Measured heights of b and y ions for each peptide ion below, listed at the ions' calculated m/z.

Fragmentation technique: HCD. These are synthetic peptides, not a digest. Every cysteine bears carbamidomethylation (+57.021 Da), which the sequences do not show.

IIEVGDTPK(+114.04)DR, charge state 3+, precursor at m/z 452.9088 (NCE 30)
[175.12 18] y1,
[227.18 24] b2,
[290.15 9] y2,
[315.17 56] y4++,
[356.22 11] b3,
[365.70 11] y5++,
[423.21 3] y6++,
[451.72 5] y7++,
[501.25 9] y8++,
[532.28 16] y3,
[627.33 2] b6,
[629.34 100] y4,
[730.38 29] y5,
[845.41 11] y6,
[902.43 61] y7,
[1001.50 16] y8,
[1130.54 2] y9

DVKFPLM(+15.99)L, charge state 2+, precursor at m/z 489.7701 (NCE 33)
[132.10 30] y1,
[215.10 30] b2,
[279.14 77] y2,
[294.16 16] b5++,
[343.20 14] b3,
[392.22 12] y3,
[424.22 7] b7++,
[489.27 44] y4,
[490.27 77] b4,
[587.32 33] b5,
[636.34 16] y5,
[700.40 100] b6,
[764.44 49] y6,
[847.44 7] b7

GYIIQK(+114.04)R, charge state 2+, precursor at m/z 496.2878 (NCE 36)
[175.12 14] y1,
[221.09 23] b2,
[329.70 2] y4++,
[334.18 9] b3,
[417.26 13] y2,
[545.32 60] y3,
[658.40 100] y4,
[771.48 40] y5

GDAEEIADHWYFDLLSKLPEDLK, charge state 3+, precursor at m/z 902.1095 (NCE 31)
[147.11 30] y1,
[173.06 6] b2,
[244.09 23] b3,
[260.20 56] y2,
[373.14 20] b4,
[375.22 10] y3,
[465.27 4] y8++,
[502.18 19] b5,
[521.81 6] y9++,
[578.35 11] y10++,
[601.32 100] y5,
[615.26 9] b6,
[635.87 3] y11++,
[686.30 3] b7,
[714.40 44] y6,
[775.32 9] b13++,
[790.93 4] y13++,
[842.50 15] y7,
[883.97 5] y14++,
[929.53 63] y8,
[938.39 13] b9,
[952.50 17] y15++,
[1010.01 9] y16++,
[1042.61 20] y9,
[1045.53 25] y17++,
[1052.50 16] b18++,
[1102.08 17] y18++,
[1124.46 12] b10,
[1155.70 7] y10,
[1166.60 15] y19++,
[1223.07 9] b21++,
[1231.12 4] y20++,
[1266.64 4] y21++,
[1270.73 7] y11,
[1287.53 15] b11,
[1417.79 6] y12,
[1549.62 21] b13,
[1580.86 6] y13,
[1662.71 12] b14,
[1775.79 7] b15

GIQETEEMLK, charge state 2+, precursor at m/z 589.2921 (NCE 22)
[147.11 14] y1,
[171.11 31] b2,
[260.20 7] y2,
[299.17 24] b3,
[375.69 2] y6++,
[391.24 7] y3,
[428.21 7] b4,
[440.21 3] y7++,
[504.24 100] y8++,
[520.28 9] y4,
[529.26 3] b5,
[560.78 5] y9++,
[649.32 12] y5,
[750.37 26] y6,
[879.41 51] y7,
[918.39 3] b8,
[1007.47 42] y8,
[1031.47 6] b9